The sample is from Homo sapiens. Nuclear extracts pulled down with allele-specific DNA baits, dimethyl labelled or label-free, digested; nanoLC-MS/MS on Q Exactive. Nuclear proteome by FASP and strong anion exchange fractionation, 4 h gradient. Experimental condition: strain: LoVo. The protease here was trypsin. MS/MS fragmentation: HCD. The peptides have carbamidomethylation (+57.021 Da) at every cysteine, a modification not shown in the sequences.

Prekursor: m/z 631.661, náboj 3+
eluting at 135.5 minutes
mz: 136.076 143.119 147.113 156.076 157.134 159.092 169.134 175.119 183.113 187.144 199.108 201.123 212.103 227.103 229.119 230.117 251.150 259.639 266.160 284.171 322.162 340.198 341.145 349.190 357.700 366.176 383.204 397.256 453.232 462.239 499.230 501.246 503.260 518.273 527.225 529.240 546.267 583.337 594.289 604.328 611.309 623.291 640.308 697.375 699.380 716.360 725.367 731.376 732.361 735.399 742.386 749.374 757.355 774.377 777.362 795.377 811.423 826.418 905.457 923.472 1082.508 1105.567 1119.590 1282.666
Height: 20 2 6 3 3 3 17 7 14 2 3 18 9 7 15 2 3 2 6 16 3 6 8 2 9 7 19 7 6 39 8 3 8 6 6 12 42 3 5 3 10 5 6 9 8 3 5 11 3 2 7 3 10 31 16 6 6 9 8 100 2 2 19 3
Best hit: (carb)-LDPNKYPVPENWLHK 99%
Modified residues: carbamylation on the N-terminus | Calculated mass: 1891.9581 Da | Source protein: Flap endonuclease 1 (FEN1, P39748) | Location: 263-277 | Protein's organism: Homo sapiens | Measured neutral mass: 1891.961 Da | Order not fixed by the main ion series: L1-D2, P3-K5, P7-V8
Annotation: 923.472: y7, 462.239: y7^2, 774.377: b6, 136.076: immonium Y, 1119.590: y9, 284.171: y2, 777.362: internal-PENWLH, 757.355: b6-NH3, 611.309: b5, 826.418: y6, 697.375: y5, 212.103: internal-PN, 503.260: y8-NH3^2, 341.145: internal-PEN, 905.457: y7-H2O, 699.380: internal-PNKYPV, 227.103: internal-PE, 397.256: y3, 147.113: y1, 453.232: y7-H2O^2, 640.308: internal-PENWL, 811.423: y13^2, 527.225: internal-PENW, 266.160: y2-H2O, 340.198: internal-PNK, 594.289: b5-NH3, 159.092: immonium W, 199.108: internal-PE-CO, 1282.666: y10, 251.150: internal-LH, 583.337: y4, 349.190: y5^2